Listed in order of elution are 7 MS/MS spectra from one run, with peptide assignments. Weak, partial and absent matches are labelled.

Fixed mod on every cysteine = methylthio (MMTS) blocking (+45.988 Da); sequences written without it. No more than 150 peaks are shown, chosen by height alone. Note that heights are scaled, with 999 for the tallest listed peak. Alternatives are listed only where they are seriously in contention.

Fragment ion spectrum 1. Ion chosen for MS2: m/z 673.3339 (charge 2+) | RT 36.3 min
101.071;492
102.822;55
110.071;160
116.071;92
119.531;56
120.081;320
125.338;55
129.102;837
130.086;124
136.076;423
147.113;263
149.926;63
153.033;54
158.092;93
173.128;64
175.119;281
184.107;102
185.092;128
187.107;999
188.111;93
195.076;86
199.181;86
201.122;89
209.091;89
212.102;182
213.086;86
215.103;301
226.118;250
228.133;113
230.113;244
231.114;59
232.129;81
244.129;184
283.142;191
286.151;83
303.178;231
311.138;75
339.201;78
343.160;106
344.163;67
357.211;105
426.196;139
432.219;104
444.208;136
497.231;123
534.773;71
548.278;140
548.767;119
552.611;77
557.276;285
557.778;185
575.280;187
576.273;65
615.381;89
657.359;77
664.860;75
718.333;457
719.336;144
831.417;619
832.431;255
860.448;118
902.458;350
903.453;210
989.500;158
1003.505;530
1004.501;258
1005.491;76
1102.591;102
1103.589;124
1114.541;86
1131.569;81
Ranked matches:
1. DVQTALE(+14.02)E(+14.02)EQR [highly likely, 85%]
2. something else [less likely, 15%]
Share of listed intensity explained: 50%
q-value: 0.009
Fragment ions:
101.071 imm. Q
158.092 y1-NH3
175.119 y1
187.107 a2
188.111 a2 M+1
212.102 int(QT-H2O)
215.103 b2
228.133 int(VQ)
230.113 int(QT)
231.114 int(QT) M+1
286.151 y2-NH3
303.178 y2
343.160 b3
426.196 b4-H2O
432.219 y3
444.208 b4
497.231 b5-H2O
575.280 y4
718.333 y5
719.336 y5 M+1
831.417 y6
902.458 y7
1003.505 y8
1004.501 y8 M+1
1114.541 y9-NH3
1131.569 y9

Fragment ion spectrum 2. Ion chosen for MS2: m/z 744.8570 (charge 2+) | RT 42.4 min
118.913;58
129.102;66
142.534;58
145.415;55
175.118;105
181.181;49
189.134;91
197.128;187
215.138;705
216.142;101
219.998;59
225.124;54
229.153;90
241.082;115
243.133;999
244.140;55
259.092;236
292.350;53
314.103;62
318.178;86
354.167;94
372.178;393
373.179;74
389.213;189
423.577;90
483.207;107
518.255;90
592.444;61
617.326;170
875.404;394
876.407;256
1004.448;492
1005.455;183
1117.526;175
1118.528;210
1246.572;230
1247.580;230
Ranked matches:
1. IEELEEEVEAE(+14.02)R [highly likely, 85%]
2. something else [less likely, 15%]
Share of listed intensity explained: 83%
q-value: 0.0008
Fragment ions:
175.118 y1
215.138 a2
216.142 a2 M+1
225.124 b2-H2O
241.082 int(EE-H2O)
243.133 b2
259.092 int(EE)
318.178 y2
354.167 b3-H2O
372.178 b3
373.179 b3 M+1
389.213 y3
518.255 y4
617.326 y5
875.404 y7
876.407 y7 M+1
1004.448 y8
1005.455 y8 M+1
1117.526 y9
1118.528 y9 M+1
1246.572 y10
1247.580 y10 M+1

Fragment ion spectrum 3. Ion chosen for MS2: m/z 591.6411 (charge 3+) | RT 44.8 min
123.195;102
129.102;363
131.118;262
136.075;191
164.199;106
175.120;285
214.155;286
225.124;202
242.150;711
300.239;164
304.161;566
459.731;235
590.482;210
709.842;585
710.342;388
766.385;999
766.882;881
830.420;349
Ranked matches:
1. IQLLE(+14.02)EDLERSEER [less likely, 15%]
2. IQLLEE(+14.02)DLERSEER [less likely, 10%]
3. something else [more likely than not, 75%]
Fragment ions (first sequence):
175.120 y1
214.155 a2
225.124 b2-NH3
242.150 b2
304.161 y2
459.731 y7²⁺
709.842 y11²⁺
710.342 y11²⁺ M+1
766.385 y12²⁺
766.882 y12²⁺ M+1
830.420 y13²⁺

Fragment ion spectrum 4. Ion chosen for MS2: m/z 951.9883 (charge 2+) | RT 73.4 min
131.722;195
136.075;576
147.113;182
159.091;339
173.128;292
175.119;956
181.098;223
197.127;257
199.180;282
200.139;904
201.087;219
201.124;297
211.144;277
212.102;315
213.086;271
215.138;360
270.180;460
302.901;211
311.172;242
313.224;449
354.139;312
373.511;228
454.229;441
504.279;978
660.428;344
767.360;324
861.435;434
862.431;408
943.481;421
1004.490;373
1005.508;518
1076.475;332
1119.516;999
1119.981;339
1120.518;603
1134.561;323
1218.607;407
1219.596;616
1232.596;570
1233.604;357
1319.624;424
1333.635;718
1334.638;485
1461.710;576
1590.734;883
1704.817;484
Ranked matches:
1. AKLEQTLDE(+14.02)LEDSLER [highly likely, 85%]
2. something else [less likely, 15%]
Share of listed intensity explained: 56%
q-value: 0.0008
Fragment ions:
173.128 int(SL-CO)
175.119 y1
197.127 int(TL-H2O)
200.139 b2
201.124 int(SL)
215.138 int(TL)
313.224 b3
504.279 y4
861.435 y7
862.431 y7 M+1
943.481 precursor-NH3²⁺
1004.490 y8
1119.516 y9
1120.518 y9 M+1
1232.596 y10
1233.604 y10 M+1
1333.635 y11
1334.638 y11 M+1
1461.710 y12
1590.734 y13

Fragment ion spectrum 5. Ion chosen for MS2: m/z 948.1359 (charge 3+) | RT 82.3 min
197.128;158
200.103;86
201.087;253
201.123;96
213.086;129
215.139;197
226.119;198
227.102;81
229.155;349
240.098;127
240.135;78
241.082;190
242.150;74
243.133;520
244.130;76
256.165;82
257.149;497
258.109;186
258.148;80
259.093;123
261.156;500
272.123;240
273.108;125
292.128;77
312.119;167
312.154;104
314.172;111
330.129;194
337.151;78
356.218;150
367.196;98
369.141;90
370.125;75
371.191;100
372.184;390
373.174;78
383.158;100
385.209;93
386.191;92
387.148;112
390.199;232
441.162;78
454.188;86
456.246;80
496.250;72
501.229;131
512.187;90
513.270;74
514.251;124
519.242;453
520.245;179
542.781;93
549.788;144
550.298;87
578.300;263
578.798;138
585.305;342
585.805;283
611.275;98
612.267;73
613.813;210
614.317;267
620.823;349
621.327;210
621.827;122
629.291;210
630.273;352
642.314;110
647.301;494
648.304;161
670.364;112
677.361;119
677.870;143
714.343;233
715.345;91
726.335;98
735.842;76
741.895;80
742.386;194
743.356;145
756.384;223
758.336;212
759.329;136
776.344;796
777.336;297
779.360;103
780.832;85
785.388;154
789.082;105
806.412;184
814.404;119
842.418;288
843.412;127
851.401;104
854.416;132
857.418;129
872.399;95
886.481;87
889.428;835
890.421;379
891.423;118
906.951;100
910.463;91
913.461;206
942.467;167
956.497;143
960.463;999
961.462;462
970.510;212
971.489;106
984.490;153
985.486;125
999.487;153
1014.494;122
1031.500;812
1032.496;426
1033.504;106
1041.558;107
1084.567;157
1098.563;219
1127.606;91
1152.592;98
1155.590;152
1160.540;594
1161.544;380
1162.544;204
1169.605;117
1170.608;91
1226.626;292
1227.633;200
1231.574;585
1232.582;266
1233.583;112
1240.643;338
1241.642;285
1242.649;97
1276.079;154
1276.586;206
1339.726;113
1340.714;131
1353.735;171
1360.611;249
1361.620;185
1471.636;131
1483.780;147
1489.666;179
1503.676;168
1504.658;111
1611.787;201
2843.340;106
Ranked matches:
1. LE(+14.02)VEKDELQAALEEAEAALEQEENK [more likely than not, 80%]
2. something else [less likely, 20%]
Fragment ions:
200.103 int(QA)
201.087 int(EA)
215.139 int(E(+14.02)V-CO)
229.155 a2
240.098 int(EQ-H2O)
241.082 int(EE-H2O)
242.150 int(LQ)
243.133 int(E(+14.02)V)
244.130 y2-NH3
256.165 int(AAL)
257.149 b2
258.109 int(EQ)
259.093 int(EE)
261.156 y2
272.123 int(AEA)
312.119 int(EEA-H2O)
314.172 int(ALE)
330.129 int(EEA)
356.218 b3
369.141 int(EQE-H2O)
371.191 int(ELQ)
372.184 y3-H2O
373.174 y3-NH3
385.209 int(AALE)
387.148 int(EQE)
390.199 y3
501.229 y4-H2O
519.242 y4
520.245 y4 M+1
549.788 b9²⁺
585.305 b10²⁺
585.805 b10²⁺ M+1
620.823 b11²⁺
621.327 b11²⁺ M+1
621.827 b11²⁺ M+2
629.291 y5-H2O
630.273 y5-NH3
647.301 y5
648.304 y5 M+1
677.361 b12²⁺
741.895 b13²⁺
758.336 y6-H2O
776.344 y6
806.412 b14²⁺
857.418 b7
872.399 y7-NH3
889.428 y7
942.467 precursor-NH3³⁺
960.463 y8
961.462 y8 M+1
970.510 b8
984.490 y18-H2O²⁺
1031.500 y9
1032.496 y9 M+1
1033.504 y9 M+2
1098.563 b9
1152.592 b10-NH3
1160.540 y10
1161.544 y10 M+1
1162.544 y10 M+2
1169.605 b10
1170.608 b10 M+1
1231.574 y11
1232.582 y11 M+1
1233.583 y11 M+2
1240.643 b11
1241.642 b11 M+1
1242.649 b11 M+2
1353.735 b12
1360.611 y12
1361.620 y12 M+1
1471.636 y13-H2O
1489.666 y13

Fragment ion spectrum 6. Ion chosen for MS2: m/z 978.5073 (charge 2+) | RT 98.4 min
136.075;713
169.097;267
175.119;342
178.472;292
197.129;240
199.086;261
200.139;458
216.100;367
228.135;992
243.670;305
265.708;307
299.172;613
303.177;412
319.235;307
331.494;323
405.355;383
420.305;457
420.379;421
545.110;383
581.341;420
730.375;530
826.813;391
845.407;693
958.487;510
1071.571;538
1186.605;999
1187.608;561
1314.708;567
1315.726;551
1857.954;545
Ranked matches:
1. NLADEVKDLLDQIGE(+14.02)GGR [more likely than not, 80%]
2. NLADEVKDLLDQIGEGGR(+14.02) [less likely, 5%]
3. something else [less likely, 15%]
Fragment ions (first sequence):
175.119 y1
200.139 a2
228.135 b2
299.172 b3
730.375 y7
845.407 y8
958.487 y9
1071.571 y10
1186.605 y11
1187.608 y11 M+1
1314.708 y12

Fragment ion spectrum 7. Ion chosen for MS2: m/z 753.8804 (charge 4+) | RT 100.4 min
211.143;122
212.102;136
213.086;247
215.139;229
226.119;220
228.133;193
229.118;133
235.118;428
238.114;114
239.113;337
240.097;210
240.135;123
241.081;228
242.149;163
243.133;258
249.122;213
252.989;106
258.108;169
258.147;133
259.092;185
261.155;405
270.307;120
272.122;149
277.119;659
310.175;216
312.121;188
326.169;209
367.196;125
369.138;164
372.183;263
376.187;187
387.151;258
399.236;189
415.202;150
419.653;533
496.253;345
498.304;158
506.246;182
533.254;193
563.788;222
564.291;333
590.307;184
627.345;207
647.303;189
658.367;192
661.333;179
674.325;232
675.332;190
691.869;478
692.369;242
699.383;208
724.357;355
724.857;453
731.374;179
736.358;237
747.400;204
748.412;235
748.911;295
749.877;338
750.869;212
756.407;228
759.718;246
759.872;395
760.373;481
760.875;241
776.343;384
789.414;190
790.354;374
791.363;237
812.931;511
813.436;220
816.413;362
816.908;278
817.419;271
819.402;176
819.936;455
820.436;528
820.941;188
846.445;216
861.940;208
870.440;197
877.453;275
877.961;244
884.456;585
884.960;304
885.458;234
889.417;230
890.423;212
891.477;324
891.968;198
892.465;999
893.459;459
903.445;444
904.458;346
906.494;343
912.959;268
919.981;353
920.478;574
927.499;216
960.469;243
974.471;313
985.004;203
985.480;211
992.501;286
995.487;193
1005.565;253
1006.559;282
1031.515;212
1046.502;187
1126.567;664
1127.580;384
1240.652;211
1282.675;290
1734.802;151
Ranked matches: not identified

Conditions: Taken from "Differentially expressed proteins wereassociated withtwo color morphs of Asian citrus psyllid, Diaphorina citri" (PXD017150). Species: Diaphorina citri. The study compares protein profiles of blue and non-blue (gray and yellow) color morphs of the Asian citrus psyllid, which differ in flight capacity and in how efficiently they transmit the Huanglongbing-associated bacterium. It also asks how infection with that bacterium changes the abundance of immunity-related proteins in each morph. The proteins were cleaved with trypsin. Acquired on Q Exactive.